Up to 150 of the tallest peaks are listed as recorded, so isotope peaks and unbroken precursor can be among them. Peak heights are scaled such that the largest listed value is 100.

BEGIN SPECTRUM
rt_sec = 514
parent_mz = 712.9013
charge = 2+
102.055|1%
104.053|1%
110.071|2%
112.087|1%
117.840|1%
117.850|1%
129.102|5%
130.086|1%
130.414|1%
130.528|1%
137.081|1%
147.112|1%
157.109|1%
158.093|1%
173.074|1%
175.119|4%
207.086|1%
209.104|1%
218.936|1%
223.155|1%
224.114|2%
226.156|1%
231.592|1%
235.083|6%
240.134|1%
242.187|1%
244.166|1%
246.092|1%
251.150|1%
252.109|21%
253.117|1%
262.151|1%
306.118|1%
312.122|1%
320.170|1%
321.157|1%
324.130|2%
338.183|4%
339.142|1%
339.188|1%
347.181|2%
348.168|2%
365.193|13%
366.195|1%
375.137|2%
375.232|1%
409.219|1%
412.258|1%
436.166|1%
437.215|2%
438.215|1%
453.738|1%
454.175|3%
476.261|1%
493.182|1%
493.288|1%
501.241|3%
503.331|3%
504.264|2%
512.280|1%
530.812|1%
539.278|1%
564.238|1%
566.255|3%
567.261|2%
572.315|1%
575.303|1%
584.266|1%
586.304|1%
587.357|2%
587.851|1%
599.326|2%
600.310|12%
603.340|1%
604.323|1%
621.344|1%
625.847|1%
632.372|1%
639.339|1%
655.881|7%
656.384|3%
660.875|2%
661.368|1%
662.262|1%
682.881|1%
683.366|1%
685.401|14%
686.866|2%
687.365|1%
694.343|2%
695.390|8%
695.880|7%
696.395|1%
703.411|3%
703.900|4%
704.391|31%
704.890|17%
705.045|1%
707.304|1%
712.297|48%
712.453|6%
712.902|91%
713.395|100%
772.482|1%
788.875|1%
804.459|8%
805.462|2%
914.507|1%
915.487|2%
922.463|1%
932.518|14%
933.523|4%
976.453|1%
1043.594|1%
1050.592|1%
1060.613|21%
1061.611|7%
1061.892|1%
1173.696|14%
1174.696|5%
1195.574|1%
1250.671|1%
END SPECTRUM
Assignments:
712.902,parent²⁺
704.391,parent-NH3²⁺
1060.613,y9
252.109,b2
704.890,parent-NH3²⁺ M+1
1173.696,y10
685.401,y6-H2O
932.518,y8
365.193,b3
804.459,y7
655.881,y11²⁺
1061.611,y9 M+1
235.083,b2-NH3
1174.696,y10 M+1
703.900,parent-H2O²⁺
933.523,y8 M+1
175.119,y1
656.384,y11²⁺ M+1
703.411,y6
503.331,y4
348.168,b3-NH3
347.181,b3-H2O
110.071,H immonium
587.357,y10²⁺
915.487,y8-NH3
805.462,y7 M+1
224.114,a2
375.232,y3
366.195,b3 M+1
493.288,b4
621.344,b5
476.261,b4-NH3
632.372,y5
530.812,y9²⁺
604.323,b5-NH3
603.340,b5-H2O
914.507,y8-H2O
262.151,y2
158.093,y1-NH3
251.150,internal HL
1043.594,y9-NH3
625.847,b11²⁺
112.087,R-NH3 immonium
223.155,internal HL-CO
242.187,internal LK
157.109,y1-H2O
102.055,E immonium
Matches:
1. NHLKQTAEKLSR (firm)
Precursor error: -1.1 ppm
Intensity explained: 56%
Cleavages seen: 11 of 11
From protein: Universal stress protein (Amuc_0071, B2ULC7)
Protein positions: 73-84
Taxon: Akkermansia muciniphila
Order taken from the database: none

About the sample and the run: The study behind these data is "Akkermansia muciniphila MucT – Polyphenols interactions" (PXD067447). This sample is of Akkermansia muciniphila ATCC BAA-835 origin. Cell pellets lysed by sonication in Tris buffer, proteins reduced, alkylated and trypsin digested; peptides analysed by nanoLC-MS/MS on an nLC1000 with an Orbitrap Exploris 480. Recorded for this sample: strain: MucT (ATCC BAA-835); material: cells; medium: basal medium; treatment: vehicle control; time: 21 h. The peptides come from proteins digested with trypsin. The mass spectrometer used was Orbitrap Exploris 480, with HCD as the fragmentation method.